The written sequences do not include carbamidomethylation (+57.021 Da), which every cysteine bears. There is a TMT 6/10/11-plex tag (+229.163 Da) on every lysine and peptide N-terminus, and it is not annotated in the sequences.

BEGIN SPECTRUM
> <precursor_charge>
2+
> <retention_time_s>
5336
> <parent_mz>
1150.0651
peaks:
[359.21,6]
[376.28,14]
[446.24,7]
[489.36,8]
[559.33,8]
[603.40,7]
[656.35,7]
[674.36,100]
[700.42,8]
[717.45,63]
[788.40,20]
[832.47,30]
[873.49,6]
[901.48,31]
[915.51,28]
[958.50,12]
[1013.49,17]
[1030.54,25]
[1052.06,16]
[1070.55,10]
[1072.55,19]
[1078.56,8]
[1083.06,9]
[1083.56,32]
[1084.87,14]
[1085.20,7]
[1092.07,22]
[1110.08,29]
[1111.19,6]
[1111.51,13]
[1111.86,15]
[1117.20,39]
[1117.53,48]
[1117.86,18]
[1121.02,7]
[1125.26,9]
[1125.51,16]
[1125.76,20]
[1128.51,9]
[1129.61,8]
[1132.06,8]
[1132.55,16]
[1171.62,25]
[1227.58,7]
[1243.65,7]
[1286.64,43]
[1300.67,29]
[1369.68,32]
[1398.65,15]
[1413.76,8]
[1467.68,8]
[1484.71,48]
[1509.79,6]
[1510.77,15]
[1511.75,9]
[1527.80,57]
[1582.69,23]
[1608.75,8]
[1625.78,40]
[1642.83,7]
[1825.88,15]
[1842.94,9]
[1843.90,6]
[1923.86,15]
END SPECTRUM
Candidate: ESIDNLGNVDT[+79.9663]DNNIK
Match confidence: near certain
Modified residues: phosphorylation on T11; Calculated mass: 2298.1146 Da; Precursor error: +0.4 ppm; Cleavages seen: 15 of 15; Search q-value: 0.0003; Protein: histone acetyltransferase (PF3D7_0823300, Q8IB67); Residues: 948-963; Species: Plasmodium falciparum; Measured neutral mass: 2298.116 Da; Order not shown by the fragments: none
Peak assignments: 674.36 -> b4, 717.45 -> y4, 1527.80 -> y12-H3PO4, 1484.71 -> b12-H3PO4, 1286.64 -> b10, 1625.78 -> y12, 1369.68 -> b11-H3PO4, 901.48 -> b6, 832.47 -> y5, 1300.67 -> y10-H3PO4, 915.51 -> y6-H3PO4, 1030.54 -> y7-H3PO4, 1171.62 -> b9, 1582.69 -> b12, 788.40 -> b5, 1072.55 -> b8, 1013.49 -> y6, 1398.65 -> y10, 1923.86 -> b15, 1825.88 -> b15-H3PO4, 376.28 -> y1, 958.50 -> b7, 1842.94 -> y15-H3PO4, 1128.51 -> y7, 1608.75 -> y12-NH3, 559.33 -> b3, 1129.61 -> y8-H3PO4, 700.42 -> y4-NH3, 489.36 -> y2, 1413.76 -> y11-H3PO4, 603.40 -> y3, 656.35 -> b4-H2O, 1642.83 -> y13-H3PO4, 1243.65 -> y9-H3PO4, 1227.58 -> y8, 446.24 -> b2, 873.49 -> a6, 359.21 -> b1

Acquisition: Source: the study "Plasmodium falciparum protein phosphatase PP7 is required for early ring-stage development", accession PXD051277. The material is from Plasmodium falciparum 3D7. Recorded for this sample: strain: 3D7 DiCre PP7-HA:loxP; material: schizonts (saponin-lysed parasite pellet); medium: RPMI 1640 with Albumax II in human erythrocytes; extract: SMOAC phosphopeptide enrichment, basic reversed-phase fractionation; tmt channels: vehicle (DMSO) vs rapamycin-induced PP7 disruption, 5 each; fraction: fraction 4. The protein sample was treated with trypsin for digestion. The measurements used Orbitrap Eclipse as the mass spectrometer and CID for fragmentation.